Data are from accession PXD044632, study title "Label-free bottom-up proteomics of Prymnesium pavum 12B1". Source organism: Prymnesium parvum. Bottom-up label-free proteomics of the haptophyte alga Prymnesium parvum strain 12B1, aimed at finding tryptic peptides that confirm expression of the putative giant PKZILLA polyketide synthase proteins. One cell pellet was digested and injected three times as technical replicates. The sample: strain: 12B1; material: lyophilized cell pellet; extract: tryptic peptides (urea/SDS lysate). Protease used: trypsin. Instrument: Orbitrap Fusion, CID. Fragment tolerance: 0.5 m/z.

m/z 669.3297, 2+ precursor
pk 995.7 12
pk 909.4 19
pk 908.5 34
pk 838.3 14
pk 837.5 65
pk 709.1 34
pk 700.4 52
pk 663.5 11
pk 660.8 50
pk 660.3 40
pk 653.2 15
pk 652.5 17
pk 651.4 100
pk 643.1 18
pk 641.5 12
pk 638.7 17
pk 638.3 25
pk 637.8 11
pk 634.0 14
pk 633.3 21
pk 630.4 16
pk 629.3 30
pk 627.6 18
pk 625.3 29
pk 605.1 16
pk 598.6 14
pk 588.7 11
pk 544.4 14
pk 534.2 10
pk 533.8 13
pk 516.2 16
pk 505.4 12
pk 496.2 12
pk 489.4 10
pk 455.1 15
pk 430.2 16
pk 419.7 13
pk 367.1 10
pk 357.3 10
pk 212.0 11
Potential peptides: {"AAEASAHAQATGPR": 0.99}
Modifications: none; Molecular formula: C54H88N20O20; Theoretical neutral mass: 1336.6484 Da; Mass error: -2.6 ppm; Share of listed intensity explained: 41%; Cleavages seen: 7 of 13; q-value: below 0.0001; Protein's organism: Prymnesium parvum
Explained peaks:
629.3	y6
700.4	y7
837.5	y8
908.5	y9
995.7	y10
598.6	y12^2
638.3	b7
505.4	b11^2
430.2	b5 or y4
533.8	y11^2 or b12^2
660.8	p-H2O^2
630.4	y6 isotope
909.4	y9 isotope